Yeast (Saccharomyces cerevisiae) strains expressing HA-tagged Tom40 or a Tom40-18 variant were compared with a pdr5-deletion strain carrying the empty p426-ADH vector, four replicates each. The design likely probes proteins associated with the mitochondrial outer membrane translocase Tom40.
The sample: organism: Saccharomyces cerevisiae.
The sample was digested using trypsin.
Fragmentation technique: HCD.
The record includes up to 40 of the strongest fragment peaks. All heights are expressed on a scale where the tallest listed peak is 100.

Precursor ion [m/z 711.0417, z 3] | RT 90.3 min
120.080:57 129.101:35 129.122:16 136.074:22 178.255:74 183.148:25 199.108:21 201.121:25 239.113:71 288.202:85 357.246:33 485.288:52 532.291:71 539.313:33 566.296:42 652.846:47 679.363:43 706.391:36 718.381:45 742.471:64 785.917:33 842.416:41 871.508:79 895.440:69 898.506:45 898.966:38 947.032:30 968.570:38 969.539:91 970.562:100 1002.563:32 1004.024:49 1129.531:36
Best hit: THVDILTDFSMEGTVKPLK
Certainty: high, 90%
Other contenders: none in contention
Error: +0.1 ppm | Matched intensity: 35% | Order not shown by the fragments: T1-H2, V3-I5, T7-D8, F9-S10, G13-K16, P17-K19
Assignments:
mz,ion
357.246,y3
742.471,y7
871.508,y8
1002.563,y9
239.113,b2
566.296,b5
679.363,b6
895.440,b8
1129.531,b10
129.101,y1-H2O
120.080,immonium F